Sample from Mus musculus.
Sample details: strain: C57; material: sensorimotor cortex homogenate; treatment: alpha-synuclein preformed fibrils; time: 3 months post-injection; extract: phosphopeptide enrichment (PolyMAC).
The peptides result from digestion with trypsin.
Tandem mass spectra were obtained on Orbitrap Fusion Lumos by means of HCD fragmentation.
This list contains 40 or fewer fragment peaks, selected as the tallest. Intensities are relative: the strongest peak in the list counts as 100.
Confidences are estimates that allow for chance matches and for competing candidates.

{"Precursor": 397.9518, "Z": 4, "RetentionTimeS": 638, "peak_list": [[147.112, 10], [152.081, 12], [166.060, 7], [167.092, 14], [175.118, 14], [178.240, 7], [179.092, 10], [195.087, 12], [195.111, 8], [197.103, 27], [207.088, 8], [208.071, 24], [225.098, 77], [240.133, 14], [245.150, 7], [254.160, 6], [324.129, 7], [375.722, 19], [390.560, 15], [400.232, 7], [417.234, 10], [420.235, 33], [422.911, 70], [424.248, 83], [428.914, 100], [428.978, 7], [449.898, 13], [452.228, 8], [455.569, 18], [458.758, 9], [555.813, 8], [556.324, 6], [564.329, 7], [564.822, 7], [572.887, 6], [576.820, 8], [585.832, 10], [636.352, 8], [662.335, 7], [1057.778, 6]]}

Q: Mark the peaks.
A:
mz,ion
175.118,y1 +R
400.232,y3 +PQ
375.722,y6(2+) +PPR
424.248,y7(2+) +P
455.569,y11(3+)
225.098,b2 +SH
636.352,y5-NH3
458.758,y8-H3PO4(2+)
207.088,b2-H2O
197.103,a2

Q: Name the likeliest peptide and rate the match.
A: SHPPRS(+79.97)PPPRPQR (almost certain, 99%)

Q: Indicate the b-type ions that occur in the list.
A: b2.

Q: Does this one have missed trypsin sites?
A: Missed cleavages: 1; C-terminal to R5.

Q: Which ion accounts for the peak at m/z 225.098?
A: Peak m/z 225.098 -> b2: the first 2 residues (SH), charge 1+.

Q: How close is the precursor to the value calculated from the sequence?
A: Compared with the calculated m/z (397.9519), the error amounts to -0.2 ppm.